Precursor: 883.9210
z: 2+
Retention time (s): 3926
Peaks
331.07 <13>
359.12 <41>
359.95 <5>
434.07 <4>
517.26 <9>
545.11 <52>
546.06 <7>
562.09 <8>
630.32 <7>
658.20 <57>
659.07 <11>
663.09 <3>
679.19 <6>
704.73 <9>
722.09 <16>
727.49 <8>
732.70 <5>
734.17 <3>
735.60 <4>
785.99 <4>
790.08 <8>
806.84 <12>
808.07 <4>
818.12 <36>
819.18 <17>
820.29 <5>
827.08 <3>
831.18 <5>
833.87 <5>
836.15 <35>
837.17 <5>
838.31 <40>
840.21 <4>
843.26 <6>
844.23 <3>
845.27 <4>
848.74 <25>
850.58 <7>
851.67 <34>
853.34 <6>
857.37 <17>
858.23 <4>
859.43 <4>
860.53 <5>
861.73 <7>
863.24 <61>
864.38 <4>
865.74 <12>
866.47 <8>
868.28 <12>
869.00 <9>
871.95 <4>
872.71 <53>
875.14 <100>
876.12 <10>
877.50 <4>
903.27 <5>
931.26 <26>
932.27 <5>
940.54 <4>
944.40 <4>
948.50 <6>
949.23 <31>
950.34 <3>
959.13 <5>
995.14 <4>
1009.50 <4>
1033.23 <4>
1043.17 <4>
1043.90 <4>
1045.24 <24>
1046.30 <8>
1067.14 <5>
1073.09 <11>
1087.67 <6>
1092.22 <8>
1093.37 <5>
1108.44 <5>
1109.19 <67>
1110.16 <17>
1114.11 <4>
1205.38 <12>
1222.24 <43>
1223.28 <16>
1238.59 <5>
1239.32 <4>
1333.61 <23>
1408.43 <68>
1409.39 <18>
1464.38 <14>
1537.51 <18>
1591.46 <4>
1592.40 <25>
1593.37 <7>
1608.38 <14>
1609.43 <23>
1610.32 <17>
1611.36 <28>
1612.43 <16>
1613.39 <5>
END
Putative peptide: [+229.1629]-EWLC[+57.0215]LNC[+57.0215]QMQR
Confidence: confident, 99%
Could also be: nothing close
Mods: a TMT 6/10/11-plex tag on the N-terminus, carbamidomethylation on C4 and carbamidomethylation on C7
Formula: C71[13C]4H120N21[15N]O21S3
Calculated mass: 1765.8265 Da
Precursor mass error: +0.5 ppm
Precursor neutral mass: 1765.827 Da
Residues the ladder does not order: none
Ions assigned: 331.07 a1 | 359.12 b1 | 359.95 b1+i | 434.07 y3 | 517.26 a2 | 545.11 b2 | 546.06 b2+i | 562.09 y4 | 630.32 a3 | 658.20 b3 | 659.07 b3+i | 704.73 y10(2+) | 722.09 y5 | 790.08 a4 | 818.12 b4 | 819.18 b4+i | 836.15 y6 | 837.17 y6+i | 875.14 prec-18(2+) | 903.27 a5 | 931.26 b5 | 949.23 y7 | 950.34 y7+i | 1045.24 b6 | 1046.30 b6+i | 1092.22 y8-17 | 1093.37 y8-17+i | 1109.19 y8 | 1110.16 y8+i | 1205.38 b7 | 1222.24 y9 | 1223.28 y9+i | 1333.61 b8 | 1408.43 y10 | 1409.39 y10+i | 1464.38 b9 | 1592.40 b10 | 1593.37 b10+i

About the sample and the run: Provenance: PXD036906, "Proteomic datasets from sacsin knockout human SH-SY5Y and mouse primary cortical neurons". Species of origin: Mus musculus. Peptides were generated by digestion with trypsin. The fragmentation method was CID. Expect fragment mass errors of up to 0.5 m/z.